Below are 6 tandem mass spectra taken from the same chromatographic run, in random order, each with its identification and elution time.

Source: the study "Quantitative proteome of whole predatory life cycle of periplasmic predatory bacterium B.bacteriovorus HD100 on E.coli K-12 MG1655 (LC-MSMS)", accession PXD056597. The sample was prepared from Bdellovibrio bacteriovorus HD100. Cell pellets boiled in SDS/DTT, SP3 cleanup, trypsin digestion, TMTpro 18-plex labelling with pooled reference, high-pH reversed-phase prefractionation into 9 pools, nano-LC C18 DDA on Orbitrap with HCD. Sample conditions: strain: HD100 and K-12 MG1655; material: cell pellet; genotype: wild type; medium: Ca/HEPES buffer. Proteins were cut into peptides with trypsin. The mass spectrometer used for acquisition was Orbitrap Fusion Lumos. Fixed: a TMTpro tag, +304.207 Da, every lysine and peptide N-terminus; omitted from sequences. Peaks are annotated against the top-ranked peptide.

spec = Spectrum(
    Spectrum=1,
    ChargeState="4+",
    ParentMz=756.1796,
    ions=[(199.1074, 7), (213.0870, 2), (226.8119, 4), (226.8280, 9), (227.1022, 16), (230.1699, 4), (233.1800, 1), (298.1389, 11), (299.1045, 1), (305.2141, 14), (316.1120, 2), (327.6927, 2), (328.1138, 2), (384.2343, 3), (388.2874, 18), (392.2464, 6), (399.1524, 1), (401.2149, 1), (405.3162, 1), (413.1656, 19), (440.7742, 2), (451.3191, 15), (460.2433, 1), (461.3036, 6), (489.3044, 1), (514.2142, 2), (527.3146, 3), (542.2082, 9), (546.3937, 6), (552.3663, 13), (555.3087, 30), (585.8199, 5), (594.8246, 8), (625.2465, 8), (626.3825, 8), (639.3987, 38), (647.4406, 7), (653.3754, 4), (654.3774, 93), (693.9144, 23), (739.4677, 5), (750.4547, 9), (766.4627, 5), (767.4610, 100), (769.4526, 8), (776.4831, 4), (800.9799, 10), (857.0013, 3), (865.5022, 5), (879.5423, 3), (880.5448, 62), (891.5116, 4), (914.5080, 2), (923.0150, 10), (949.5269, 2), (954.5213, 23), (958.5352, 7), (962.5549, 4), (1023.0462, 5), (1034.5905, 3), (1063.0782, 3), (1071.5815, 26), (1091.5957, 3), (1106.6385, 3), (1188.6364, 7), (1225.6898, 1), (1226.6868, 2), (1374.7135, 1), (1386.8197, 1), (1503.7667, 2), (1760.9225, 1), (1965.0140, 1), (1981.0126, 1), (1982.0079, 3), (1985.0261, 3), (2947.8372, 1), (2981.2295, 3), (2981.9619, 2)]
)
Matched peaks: 767.4610 (b4), 654.3774 (b3), 880.5448 (b5), 639.3987 (y3), 555.3087 (b2), 1071.5815 (y13++), 693.9144 (y6++), 954.5213 (y5), 413.1656 (int(PEAD)), 227.1022 (int(PE)), 451.3191 (y1), 305.2141 (cleaved tag), 552.3663 (y2), 298.1389 (int(PEA)), 923.0150 (y10++), 800.9799 (y8++), 750.4547 (y7++), 542.2082 (int(PEADE)), 626.3825 (a3), 199.1074 (int(PE-CO)), 958.5352 (y11++), 647.4406 (int(TLK)), 392.2464 (b1), 546.3937 (int(LK)), 865.5022 (y9++), 1023.0462 (y12++), 739.4677 (a4), 776.4831 (int(ETLK)), 1106.6385 (b7), 527.3146 (a2), 1034.5905 (b13++), 914.5080 (y10-NH3++), 949.5269 (y11-H2O++), 316.1120 (int(EAD)), 489.3044 (int(YVIL)), 1225.6898 (y16-NH3++), 1386.8197 (y6)
ID: SYVILPEADETLKWESTK (99%)
Recorded at 82.7 min

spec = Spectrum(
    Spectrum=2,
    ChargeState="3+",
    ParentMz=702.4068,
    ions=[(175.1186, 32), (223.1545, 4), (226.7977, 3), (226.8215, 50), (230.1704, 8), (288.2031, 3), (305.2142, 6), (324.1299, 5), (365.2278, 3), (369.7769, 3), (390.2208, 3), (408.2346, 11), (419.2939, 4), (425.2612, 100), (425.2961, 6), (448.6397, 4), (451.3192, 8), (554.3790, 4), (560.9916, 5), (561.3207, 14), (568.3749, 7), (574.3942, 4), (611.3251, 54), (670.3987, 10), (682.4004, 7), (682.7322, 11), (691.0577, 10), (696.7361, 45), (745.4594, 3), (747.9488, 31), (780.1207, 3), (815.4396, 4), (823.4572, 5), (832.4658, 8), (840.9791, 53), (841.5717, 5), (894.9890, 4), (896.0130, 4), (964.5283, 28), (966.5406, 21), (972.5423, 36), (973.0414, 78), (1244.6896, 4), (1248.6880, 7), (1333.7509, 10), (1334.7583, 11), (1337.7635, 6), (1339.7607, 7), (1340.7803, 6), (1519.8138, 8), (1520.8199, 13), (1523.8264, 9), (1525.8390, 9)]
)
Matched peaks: 425.2612 (y3), 611.3251 (y5), 840.9791 (b9++), 696.7361 (parent-NH3+++), 175.1186 (y1), 747.9488 (b7++), 408.2346 (y3-NH3), 832.4658 (b9-NH3++), 568.3749 (b4++), 305.2142 (cleaved tag), 324.1299 (int(ADH)), 574.3942 (b2), 288.2031 (y2)
ID: RLEKPFDADHLR (98%)
Recorded at 51.8 min

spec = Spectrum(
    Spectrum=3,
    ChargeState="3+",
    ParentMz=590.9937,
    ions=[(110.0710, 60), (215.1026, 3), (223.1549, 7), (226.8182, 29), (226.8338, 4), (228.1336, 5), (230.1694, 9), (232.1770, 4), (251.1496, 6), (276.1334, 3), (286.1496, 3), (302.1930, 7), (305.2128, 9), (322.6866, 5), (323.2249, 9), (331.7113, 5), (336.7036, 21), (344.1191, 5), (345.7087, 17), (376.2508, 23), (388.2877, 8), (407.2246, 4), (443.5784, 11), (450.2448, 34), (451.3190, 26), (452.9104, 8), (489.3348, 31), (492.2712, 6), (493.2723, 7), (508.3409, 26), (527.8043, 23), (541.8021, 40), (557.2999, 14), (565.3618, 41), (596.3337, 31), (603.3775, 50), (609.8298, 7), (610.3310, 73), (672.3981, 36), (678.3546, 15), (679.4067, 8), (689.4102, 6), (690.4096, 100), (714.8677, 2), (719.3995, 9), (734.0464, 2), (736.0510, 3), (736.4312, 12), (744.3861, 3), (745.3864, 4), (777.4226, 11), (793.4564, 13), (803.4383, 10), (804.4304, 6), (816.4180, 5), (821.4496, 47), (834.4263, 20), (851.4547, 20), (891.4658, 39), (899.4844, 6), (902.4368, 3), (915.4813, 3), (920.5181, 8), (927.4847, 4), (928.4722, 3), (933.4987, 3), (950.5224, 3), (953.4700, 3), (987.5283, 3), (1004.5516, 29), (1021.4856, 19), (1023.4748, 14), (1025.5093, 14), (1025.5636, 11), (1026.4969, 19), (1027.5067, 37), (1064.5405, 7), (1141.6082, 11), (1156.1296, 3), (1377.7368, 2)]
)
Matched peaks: 690.4096 (b4), 603.3775 (b3), 821.4496 (b5), 565.3618 (y3), 672.3981 (b4-H2O), 489.3348 (b2), 508.3409 (y2), 451.3190 (y1), 376.2508 (b1), 851.4547 (y6), 834.4263 (y6-NH3), 793.4564 (a5), 736.4312 (y5), 803.4383 (b5-H2O), 719.3995 (y5-NH3), 305.2128 (cleaved tag), 679.4067 (y4), 920.5181 (b6), 1064.5405 (y8-NH3), 804.4304 (b5-NH3), 344.1191 (int(DGNG)), 933.4987 (y7-NH3), 950.5224 (y7)
ID: ALNSMVDGNGGK (99%)
Recorded at 57.9 min

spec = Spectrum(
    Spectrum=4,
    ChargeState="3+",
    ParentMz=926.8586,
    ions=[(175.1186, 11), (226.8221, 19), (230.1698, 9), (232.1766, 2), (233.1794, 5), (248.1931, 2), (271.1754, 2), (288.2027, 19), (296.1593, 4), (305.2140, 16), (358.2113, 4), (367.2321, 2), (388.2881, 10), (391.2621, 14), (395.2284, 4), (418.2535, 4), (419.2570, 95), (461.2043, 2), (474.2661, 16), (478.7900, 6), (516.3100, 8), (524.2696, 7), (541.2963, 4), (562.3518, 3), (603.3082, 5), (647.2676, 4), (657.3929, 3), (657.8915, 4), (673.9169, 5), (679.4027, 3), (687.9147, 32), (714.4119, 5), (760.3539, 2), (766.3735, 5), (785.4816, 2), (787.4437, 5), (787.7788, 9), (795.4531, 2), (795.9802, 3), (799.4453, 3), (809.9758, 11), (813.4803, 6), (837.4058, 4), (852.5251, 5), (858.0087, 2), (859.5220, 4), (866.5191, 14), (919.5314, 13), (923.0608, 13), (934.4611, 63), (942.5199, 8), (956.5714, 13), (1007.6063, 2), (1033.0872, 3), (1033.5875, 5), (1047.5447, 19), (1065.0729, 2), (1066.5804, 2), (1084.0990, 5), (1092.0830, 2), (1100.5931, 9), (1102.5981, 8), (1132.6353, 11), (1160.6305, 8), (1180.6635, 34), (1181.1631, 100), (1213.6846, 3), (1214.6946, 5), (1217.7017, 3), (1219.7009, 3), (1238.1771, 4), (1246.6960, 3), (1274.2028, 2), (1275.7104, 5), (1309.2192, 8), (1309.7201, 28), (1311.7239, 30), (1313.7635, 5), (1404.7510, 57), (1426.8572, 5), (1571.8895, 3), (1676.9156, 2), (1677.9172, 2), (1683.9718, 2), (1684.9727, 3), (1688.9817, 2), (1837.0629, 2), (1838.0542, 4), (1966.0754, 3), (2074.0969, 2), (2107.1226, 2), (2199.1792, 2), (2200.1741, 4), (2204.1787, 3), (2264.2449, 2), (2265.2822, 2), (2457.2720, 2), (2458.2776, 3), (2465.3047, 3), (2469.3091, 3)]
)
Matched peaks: 419.2570 (b1), 934.4611 (y8), 1404.7510 (y12), 1180.6635 (y18++), 687.9147 (b7++), 288.2027 (y2), 1047.5447 (y9), 474.2661 (y4), 305.2140 (cleaved tag), 866.5191 (b10++), 391.2621 (a1), 956.5714 (int(PPTVEK)), 923.0608 (b11++), 809.9758 (b9++), 175.1186 (y1), 787.7788 (y18+++ isotope), 942.5199 (b6), 516.3100 (b2), 1160.6305 (y10), 524.2696 (int(PPTVE)), 813.4803 (b5), 714.4119 (b4), 787.4437 (y18+++), 1033.5875 (y15++ isotope), 766.3735 (y6), 603.3082 (y5), 395.2284 (int(PPTV)), 859.5220 (int(PTVEK)), 837.4058 (y7), 358.2113 (int(PFI)), 1838.0542 (y13 isotope), 647.2676 (int(PAYEGE)), 296.1593 (int(PPT)), 562.3518 (int(EK)), 679.4027 (b7-NH3++), 1033.0872 (y15++), 858.0087 (b10-NH3++), 461.2043 (int(PAYE)), 1837.0629 (y13), 271.1754 (y2-NH3), 785.4816 (a5)
ID: NPPTVEKPFIIPAYEGEIR (99%)
Recorded at 79.4 min

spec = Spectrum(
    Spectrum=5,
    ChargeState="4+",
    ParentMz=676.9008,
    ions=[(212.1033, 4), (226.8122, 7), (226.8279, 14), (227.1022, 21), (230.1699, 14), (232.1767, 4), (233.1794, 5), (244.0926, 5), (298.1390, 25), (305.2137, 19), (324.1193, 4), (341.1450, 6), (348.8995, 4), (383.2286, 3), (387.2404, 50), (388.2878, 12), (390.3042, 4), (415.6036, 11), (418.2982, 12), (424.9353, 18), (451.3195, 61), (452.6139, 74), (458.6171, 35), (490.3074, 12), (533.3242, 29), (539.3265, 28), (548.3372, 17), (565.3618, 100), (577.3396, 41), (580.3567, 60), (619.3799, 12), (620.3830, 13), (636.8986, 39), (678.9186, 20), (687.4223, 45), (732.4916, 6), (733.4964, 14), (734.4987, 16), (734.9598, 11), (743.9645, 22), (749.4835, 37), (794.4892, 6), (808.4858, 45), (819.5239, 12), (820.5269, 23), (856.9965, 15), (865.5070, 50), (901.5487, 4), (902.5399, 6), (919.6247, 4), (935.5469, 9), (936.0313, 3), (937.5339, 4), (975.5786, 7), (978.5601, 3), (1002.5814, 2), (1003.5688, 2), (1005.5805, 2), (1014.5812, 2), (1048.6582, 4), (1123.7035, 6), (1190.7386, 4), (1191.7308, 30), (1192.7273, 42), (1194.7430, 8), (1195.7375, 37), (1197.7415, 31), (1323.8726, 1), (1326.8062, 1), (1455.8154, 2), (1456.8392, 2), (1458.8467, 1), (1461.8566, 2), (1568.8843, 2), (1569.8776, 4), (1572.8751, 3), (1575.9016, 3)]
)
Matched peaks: 565.3618 (y2), 451.3195 (y1), 580.3567 (b5++), 865.5070 (b10++), 387.2404 (b5+++), 687.4223 (b7++), 808.4858 (b9++), 577.3396 (b10+++), 636.8986 (b6++), 749.4835 (y4), 458.6171 (b7+++), 539.3265 (b9+++), 298.1390 (int(PEA)), 743.9645 (b8++), 227.1022 (int(PE)), 305.2137 (cleaved tag), 424.9353 (b6+++), 548.3372 (y2-NH3), 856.9965 (b10-NH3++), 418.2982 (b1), 734.9598 (b8-H2O++), 975.5786 (y6), 341.1450 (int(ENP)), 244.0926 (int(EN)), 348.8995 (b4+++), 212.1033 (int(NP)), 390.3042 (a1), 978.5601 (b12++)
ID: LKGHDITIENPEAINK (99%)
Recorded at 60.6 min

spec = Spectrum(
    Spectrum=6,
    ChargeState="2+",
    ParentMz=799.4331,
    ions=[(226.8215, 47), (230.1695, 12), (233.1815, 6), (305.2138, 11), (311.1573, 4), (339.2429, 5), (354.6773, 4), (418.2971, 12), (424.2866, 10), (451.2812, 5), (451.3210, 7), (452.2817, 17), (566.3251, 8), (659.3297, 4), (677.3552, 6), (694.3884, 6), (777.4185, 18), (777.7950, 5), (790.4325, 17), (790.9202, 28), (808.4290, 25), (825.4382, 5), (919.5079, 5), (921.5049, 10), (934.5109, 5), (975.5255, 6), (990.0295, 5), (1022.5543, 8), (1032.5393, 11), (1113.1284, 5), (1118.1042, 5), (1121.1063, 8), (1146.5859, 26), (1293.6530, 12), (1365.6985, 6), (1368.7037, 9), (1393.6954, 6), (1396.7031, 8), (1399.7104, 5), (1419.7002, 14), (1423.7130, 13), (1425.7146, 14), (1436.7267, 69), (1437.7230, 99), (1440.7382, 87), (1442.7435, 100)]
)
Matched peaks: 790.9202 (parent-NH3++), 1146.5859 (y11), 808.4290 (b5), 452.2817 (b1), 790.4325 (y7), 305.2138 (cleaved tag), 1032.5393 (y10), 921.5049 (b6), 424.2866 (a1), 1022.5543 (b7), 566.3251 (b2), 677.3552 (y6), 694.3884 (b4), 975.5255 (y9)
ID: FNGANITQTTAR (99%)
Recorded at 51.2 min